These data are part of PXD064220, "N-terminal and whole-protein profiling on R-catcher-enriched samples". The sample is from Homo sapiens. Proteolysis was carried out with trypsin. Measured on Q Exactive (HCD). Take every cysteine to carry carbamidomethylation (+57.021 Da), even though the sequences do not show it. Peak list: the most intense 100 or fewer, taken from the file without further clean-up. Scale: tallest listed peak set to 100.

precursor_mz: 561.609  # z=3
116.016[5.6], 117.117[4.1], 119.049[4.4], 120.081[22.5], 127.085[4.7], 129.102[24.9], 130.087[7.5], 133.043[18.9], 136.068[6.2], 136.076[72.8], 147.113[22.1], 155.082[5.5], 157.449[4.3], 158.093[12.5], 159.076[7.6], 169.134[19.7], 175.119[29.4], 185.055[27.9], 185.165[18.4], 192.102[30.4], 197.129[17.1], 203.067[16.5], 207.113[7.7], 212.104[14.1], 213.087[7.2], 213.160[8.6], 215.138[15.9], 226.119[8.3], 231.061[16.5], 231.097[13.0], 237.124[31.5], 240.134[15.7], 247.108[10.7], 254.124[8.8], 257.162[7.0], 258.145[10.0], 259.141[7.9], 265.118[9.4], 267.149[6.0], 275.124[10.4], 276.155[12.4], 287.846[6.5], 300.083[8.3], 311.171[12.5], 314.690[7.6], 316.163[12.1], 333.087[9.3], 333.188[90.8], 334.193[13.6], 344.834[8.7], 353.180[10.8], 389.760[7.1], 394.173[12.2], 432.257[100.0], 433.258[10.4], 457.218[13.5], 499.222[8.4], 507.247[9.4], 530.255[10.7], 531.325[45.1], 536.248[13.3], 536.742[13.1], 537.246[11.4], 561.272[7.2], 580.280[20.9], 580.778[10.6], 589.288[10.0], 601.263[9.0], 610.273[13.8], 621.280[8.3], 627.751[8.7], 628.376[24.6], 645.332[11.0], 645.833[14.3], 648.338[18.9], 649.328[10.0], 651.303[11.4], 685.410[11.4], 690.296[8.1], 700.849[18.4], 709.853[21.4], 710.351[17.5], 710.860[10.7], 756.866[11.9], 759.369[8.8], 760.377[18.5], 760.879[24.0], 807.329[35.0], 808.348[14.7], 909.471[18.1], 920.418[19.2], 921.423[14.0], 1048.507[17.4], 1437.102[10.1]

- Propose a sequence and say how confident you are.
    YTELQKLGETDEEK, confident, 99%

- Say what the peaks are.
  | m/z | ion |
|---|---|
| 129.102 | y1-18 |
| 130.087 | y1-17 |
| 136.076 | imm Y |
| 147.113 | y1 |
| 237.124 | a2 |
| 247.108 | b2-18 |
| 258.145 | y2-18 |
| 265.118 | b2 |
| 276.155 | y2 |
| 507.247 | b4 |
| 580.280 | y10-17^2 |
| 580.778 | y10-17^2 13C |
| 645.332 | y11^2 |
| 645.833 | y11^2 13C |
| 700.849 | y12-18^2 |
| 709.853 | y12^2 |
| 710.351 | y12^2 13C |
| 760.377 | y13^2 |
| 760.879 | y13^2 13C |
| 807.329 | y7 |
| 920.418 | y8 |
| 921.423 | y8 13C |
| 1048.507 | y9 |